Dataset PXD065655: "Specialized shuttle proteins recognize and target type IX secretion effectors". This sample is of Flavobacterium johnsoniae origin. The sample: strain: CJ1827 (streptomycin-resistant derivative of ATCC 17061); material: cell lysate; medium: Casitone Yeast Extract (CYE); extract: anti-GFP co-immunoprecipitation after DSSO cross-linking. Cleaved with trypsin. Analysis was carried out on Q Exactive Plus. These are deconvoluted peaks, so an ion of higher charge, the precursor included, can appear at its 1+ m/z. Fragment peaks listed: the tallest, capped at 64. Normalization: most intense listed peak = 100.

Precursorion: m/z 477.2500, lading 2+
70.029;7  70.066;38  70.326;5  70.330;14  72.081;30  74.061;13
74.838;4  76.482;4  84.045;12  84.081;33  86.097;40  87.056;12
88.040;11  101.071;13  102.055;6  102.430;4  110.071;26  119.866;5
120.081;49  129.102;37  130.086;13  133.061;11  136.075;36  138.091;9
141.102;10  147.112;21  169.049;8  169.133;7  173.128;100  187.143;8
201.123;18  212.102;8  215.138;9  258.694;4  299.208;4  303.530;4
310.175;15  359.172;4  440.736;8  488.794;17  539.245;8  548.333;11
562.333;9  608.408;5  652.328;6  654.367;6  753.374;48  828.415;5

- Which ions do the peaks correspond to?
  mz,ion
147.11,y(1) +K
310.18,y(2) +Y
539.25,y(4) +ND
652.33,y(5) +L
753.37,y(6) +T
201.12,b(2) +TV
129.10,y(1)-H2O
130.09,y(1)-NH3
74.06,a(1)
173.13,a(2)
187.14,TL-CO internal
215.14,TL internal
72.08,Imm-V
84.08,Imm-K-NH3
86.10,Imm-L/I
87.06,Imm-N
88.04,Imm-D
136.08,Imm-Y

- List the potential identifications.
  TVTLNDYK
Estimated confidence: 0.99

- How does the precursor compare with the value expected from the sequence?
  -1.2 ppm, based on a calculated m/z of 477.2506.

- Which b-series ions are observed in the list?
  b2.